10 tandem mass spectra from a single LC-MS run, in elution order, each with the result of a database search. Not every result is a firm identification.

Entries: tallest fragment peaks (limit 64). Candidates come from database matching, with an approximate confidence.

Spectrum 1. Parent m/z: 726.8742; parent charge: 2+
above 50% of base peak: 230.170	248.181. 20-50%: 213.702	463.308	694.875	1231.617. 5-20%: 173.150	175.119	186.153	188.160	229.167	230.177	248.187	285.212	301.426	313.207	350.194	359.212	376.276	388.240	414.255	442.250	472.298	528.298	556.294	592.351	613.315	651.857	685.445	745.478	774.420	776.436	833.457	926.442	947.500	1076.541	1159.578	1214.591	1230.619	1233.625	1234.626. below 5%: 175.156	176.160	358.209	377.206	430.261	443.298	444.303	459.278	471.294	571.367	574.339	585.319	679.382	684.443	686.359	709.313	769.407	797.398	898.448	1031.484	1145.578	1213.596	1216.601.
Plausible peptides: {"(+229.16)-M(+15.99)ENGPSESK(+229.16)": "probable"}
Calculated mass: 1451.7332 Da; Organism: Mus musculus
Marked peaks:
376.276 → y(1)
463.308 → y(2)
592.351 → y(3)
679.382 → y(4)
776.436 → y(5)
833.457 → y(6)
947.500 → y(7)
1076.541 → y(8)
377.206 → b(1)
574.339 → y(3)-H2O
442.250 → b(2)-CH4SO
556.294 → b(3)-CH4SO
613.315 → b(4)-CH4SO
797.398 → b(6)-CH4SO
926.442 → b(7)-CH4SO
694.875 → p-CH4SO^2+
230.170 → tag ion

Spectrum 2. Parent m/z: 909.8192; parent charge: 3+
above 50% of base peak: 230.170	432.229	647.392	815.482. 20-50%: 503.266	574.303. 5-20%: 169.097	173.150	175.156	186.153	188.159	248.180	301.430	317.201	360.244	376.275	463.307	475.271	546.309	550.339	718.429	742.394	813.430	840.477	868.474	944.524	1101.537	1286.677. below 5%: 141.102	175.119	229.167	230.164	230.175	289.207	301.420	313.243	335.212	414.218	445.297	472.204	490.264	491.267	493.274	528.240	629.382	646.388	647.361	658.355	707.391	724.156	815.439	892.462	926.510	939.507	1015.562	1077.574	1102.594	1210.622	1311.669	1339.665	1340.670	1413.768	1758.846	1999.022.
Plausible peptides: {"(+229.16)-SDAAPAASD(-18.01)SK(+229.16)PSSAEPAPSSK(+229.16)": "uncertain", "(+229.16)-SDAAPAAS(-18.01)DSK(+229.16)PSSAEPAPSSK(+229.16)": "outside chance", "(+229.16)-SDAAPAASDS(-18.01)K(+229.16)PSSAEPAPSSK(+229.16)": "outside chance"}
Organism: Mus musculus
Marked peaks, assuming the first:
376.275 → y(1)
463.307 → y(2)
550.339 → y(3)
647.392 → y(4)
718.429 → y(5)
815.482 → y(6)
944.524 → y(7)
1015.562 → y(8)
1102.594 → y(9)
1286.677 → y(11)
1077.574 → y(18)^2+
317.201 → b(1)
432.229 → b(2)
503.266 → b(3)
574.303 → b(4)
742.394 → b(6)
813.430 → b(7)
892.462 → b(15)^2+
445.297 → y(2)-H2O
629.382 → y(4)-H2O
926.510 → y(7)-H2O
414.218 → b(2)-H2O
289.207 → a(1)
475.271 → a(3)
546.309 → a(4)
141.102 → int. AP-CO
169.097 → int. AP
472.204 → int. PSSAE
230.170 → tag ion

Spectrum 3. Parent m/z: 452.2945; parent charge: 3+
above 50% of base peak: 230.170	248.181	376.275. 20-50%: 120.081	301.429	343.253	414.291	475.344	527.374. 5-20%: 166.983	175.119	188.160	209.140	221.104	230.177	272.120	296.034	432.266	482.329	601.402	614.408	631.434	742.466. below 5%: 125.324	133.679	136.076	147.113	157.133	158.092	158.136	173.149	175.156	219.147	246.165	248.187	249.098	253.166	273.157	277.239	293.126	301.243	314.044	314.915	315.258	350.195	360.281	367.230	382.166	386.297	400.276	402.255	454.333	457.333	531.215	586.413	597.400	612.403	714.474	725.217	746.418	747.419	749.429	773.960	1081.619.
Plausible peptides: {"(+229.16)-LALSQHVK(+229.16) as its M+1 isotope": "secure"}
Calculated mass: 1352.8546 Da; Organism: Mus musculus
Marked peaks:
376.275 → y(1)
475.344 → y(2)
612.403 → y(3)
343.253 → b(1)
414.291 → b(2)
527.374 → b(3)
614.408 → b(4)
742.466 → b(5)
457.333 → y(2)-H2O
315.258 → a(1)
386.297 → a(2)
586.413 → a(4)
714.474 → a(5)
230.170 → tag ion

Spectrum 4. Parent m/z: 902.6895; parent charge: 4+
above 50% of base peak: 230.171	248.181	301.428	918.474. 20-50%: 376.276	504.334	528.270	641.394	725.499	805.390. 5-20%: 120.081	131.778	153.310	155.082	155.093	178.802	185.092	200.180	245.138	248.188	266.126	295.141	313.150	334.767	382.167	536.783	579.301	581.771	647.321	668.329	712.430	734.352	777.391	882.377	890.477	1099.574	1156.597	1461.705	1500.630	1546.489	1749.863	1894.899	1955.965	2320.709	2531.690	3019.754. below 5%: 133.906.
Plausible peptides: {"(+229.16)-TNSDSALHQSTMTPSQAESFTGGSQDAHQK(+229.16) as its M+1 isotope": "probable"}
Calculated mass: 3605.7058 Da; Organism: Mus musculus
Marked peaks:
376.276 → y(1)
504.334 → y(2)
641.394 → y(3)
712.430 → y(4)
1099.574 → y(8)
1156.597 → y(9)
647.321 → b(4)
734.352 → b(5)
805.390 → b(6)
918.474 → b(7)
528.270 → b(8)^2+
777.391 → a(6)
890.477 → a(7)
295.141 → int. PSQ-H2O
313.150 → int. PSQ
120.081 → Imm-F
230.171 → tag ion

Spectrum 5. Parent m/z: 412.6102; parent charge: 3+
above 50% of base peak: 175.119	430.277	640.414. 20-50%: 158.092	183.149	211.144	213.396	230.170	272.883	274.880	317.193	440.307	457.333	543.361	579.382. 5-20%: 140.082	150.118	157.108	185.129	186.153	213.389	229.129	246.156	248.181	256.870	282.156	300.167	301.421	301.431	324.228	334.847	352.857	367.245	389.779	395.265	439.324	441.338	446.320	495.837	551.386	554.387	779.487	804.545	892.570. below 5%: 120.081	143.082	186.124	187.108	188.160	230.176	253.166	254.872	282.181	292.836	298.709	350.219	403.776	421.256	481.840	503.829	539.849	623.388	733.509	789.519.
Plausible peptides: {"(+229.16)-PLRPILAAR": "secure"}
Calculated mass: 1234.8077 Da; Organism: Mus musculus
Marked peaks:
175.119 → y(1)
246.156 → y(2)
317.193 → y(3)
430.277 → y(4)
543.361 → y(5)
640.414 → y(6)
440.307 → b(2)
298.709 → b(3)^2+
403.776 → b(5)^2+
495.837 → b(7)^2+
157.108 → y(1)-H2O
158.092 → y(1)-NH3
229.129 → y(2)-NH3
300.167 → y(3)-NH3
623.388 → y(6)-NH3
779.487 → y(7)-NH3
892.570 → y(8)-NH3
579.382 → b(3)-NH3
789.519 → b(5)-NH3
395.265 → b(5)-NH3^2+
143.082 → int. AA
183.149 → int. PI-CO
185.129 → int. LA
211.144 → int. PI
324.228 → int. PIL
367.245 → int. LRP
230.170 → tag ion

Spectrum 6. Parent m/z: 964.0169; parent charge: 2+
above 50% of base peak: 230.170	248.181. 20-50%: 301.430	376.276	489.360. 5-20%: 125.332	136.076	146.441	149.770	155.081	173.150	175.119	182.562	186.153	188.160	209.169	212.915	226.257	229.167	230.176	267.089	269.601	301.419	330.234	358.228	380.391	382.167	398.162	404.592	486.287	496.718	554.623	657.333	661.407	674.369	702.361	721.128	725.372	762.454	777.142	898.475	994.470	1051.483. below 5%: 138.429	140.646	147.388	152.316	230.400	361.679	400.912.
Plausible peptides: {"(+229.16)-QQSEYEGLTGDLK(+229.16) as its M+1 isotope": "secure"}
Calculated mass: 1925.0148 Da; Organism: Mus musculus
Marked peaks:
376.276 → y(1)
489.360 → y(2)
661.407 → y(4)
762.454 → y(5)
358.228 → b(1)
486.287 → b(2)
702.361 → b(4)
994.470 → b(6)
1051.483 → b(7)
330.234 → a(1)
674.369 → a(4)
136.076 → Imm-Y
230.170 → tag ion

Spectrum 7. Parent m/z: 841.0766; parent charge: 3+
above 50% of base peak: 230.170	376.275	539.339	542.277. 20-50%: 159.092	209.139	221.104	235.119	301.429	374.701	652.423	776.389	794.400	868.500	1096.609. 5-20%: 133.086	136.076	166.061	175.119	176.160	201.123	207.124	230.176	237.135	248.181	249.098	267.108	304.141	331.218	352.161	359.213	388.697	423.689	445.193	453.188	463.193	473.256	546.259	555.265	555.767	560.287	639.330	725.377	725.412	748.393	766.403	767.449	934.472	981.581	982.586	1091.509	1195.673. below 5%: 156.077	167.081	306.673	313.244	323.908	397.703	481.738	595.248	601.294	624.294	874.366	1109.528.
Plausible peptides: unidentified

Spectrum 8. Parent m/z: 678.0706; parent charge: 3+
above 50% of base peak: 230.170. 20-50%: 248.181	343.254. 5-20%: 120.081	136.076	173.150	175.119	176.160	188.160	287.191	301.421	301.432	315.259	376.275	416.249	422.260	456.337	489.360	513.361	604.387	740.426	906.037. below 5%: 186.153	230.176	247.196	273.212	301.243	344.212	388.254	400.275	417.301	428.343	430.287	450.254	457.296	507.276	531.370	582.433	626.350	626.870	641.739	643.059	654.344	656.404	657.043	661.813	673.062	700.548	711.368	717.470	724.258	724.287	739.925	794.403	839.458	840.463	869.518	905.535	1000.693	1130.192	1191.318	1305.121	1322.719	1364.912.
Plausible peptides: {"(+229.16)-GYGFGM(+15.99)VK(+229.16)IDLK(+229.16) as its M+1 isotope": "secure"}
Calculated mass: 2030.1843 Da; Organism: Mus musculus
Marked peaks:
376.275 → y(1)
489.360 → y(2)
604.387 → y(3)
717.470 → y(4)
287.191 → b(1)
450.254 → b(2)
507.276 → b(3)
654.344 → b(4)
711.368 → b(5)
794.403 → b(6)-CH4SO
422.260 → a(2)
626.350 → a(4)
656.404 → p-CH4SO^3+
120.081 → Imm-F
136.076 → Imm-Y
230.170 → tag ion

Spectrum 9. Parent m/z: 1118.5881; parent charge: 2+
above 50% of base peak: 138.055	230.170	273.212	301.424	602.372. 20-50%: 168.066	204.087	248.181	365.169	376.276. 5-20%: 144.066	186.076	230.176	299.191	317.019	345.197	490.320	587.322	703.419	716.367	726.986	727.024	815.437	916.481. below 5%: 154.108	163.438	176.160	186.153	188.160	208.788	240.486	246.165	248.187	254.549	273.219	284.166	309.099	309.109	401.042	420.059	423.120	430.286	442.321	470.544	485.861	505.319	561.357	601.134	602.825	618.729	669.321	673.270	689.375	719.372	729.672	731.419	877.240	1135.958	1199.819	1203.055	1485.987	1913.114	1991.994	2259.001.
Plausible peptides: {"(+229.16)-DLEEVTMQLQDTPEK(+229.16) as its M+2 isotope": "secure"}
Calculated mass: 2233.1554 Da; Organism: Mus musculus
Marked peaks:
376.276 → y(1)
505.319 → y(2)
602.372 → y(3)
703.419 → y(4)
345.197 → b(1)
587.322 → b(3)
716.367 → b(4)
815.437 → b(5)
916.481 → b(6)
430.286 → a(2)
230.170 → tag ion

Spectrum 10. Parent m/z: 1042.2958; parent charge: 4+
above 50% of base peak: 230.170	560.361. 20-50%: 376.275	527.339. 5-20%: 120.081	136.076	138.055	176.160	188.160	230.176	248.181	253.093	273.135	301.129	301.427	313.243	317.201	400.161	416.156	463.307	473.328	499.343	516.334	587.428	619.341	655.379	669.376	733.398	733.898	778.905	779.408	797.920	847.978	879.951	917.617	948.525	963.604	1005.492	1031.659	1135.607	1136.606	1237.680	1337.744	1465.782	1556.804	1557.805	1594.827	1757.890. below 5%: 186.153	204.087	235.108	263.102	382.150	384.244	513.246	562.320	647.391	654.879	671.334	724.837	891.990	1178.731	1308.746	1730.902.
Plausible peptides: {"(+229.16)-K(+229.16)FTQC(+57.02)NVEEYHDFLNSGGGAC(+57.02)LFNK(+229.16)PSK(+229.16) as its M+2 isotope": "secure"}
Calculated mass: 4163.1380 Da; Organism: Mus musculus
Marked peaks:
376.275 → y(1)
463.307 → y(2)
560.361 → y(3)
917.617 → y(4)
1031.659 → y(5)
516.334 → y(5)^2+
1178.731 → y(6)
1135.607 → y(17)^2+
587.428 → b(1)
963.604 → b(4)
562.320 → b(5)^2+
1237.680 → b(6)
619.341 → b(6)^2+
1465.782 → b(8)
733.398 → b(8)^2+
1594.827 → b(9)
797.920 → b(9)^2+
1757.890 → b(10)
1005.492 → b(12)^2+
400.161 → int. HDF
416.156 → int. YHD
513.246 → int. HDFL
120.081 → Imm-F
136.076 → Imm-Y
230.170 → tag ion
733.898 → b(8)^2+ 13C

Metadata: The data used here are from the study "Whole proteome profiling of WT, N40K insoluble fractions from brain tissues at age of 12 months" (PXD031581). The sample derives from Mus musculus. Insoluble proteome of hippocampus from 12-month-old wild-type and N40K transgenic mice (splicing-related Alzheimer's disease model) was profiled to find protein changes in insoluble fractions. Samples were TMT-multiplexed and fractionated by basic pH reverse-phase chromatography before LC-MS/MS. Recorded for this sample: run type: fraction series; material: hippocampus; time: 12 months of age; extract: RIPA-insoluble fraction (8 M urea, 2% SDS); tmt mix: wild type and N40K transgenic; fraction: 30. Protein cleavage by trypsin. Data were collected with HCD fragmentation on Q Exactive HF.